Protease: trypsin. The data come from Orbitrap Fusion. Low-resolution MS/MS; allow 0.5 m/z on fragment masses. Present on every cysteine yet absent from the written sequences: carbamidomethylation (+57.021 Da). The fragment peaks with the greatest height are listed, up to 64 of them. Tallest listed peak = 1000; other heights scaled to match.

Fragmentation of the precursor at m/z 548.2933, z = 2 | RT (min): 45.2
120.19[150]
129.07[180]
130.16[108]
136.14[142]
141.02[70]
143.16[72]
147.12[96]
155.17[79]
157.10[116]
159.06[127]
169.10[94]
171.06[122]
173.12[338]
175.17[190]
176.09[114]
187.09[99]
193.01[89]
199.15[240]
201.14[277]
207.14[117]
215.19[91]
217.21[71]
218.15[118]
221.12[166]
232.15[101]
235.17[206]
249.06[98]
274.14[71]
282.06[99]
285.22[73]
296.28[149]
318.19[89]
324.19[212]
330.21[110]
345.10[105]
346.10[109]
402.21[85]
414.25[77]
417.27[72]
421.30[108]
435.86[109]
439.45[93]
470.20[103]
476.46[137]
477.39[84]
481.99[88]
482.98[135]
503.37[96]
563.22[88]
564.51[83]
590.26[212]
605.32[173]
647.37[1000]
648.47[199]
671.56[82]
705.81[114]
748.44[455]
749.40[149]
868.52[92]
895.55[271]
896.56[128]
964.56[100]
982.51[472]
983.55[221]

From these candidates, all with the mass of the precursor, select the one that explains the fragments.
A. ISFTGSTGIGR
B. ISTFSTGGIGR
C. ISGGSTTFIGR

(A)
Count the b and y ions that match: 12 for A, 9 for B and 8 for C.

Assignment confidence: almost certain
Peak annotations: 175.17 [y1] | 232.15 [y2] | 345.10 [y3] | 402.21 [y4] | 503.37 [y5] | 590.26 [y6] | 647.37 [y7] | 324.19 [y7^2+] | 748.44 [y8] | 895.55 [y9] | 982.51 [y10] | 201.14 [b2] | 157.10 [y1-18] | 330.21 [b3-18] | 173.12 [a2] | 421.30 [a4] | 120.19 [Imm-F] | 648.47 [y7 isotope] | 749.40 [y8 isotope] | 896.56 [y9 isotope] | 983.55 [y10 isotope]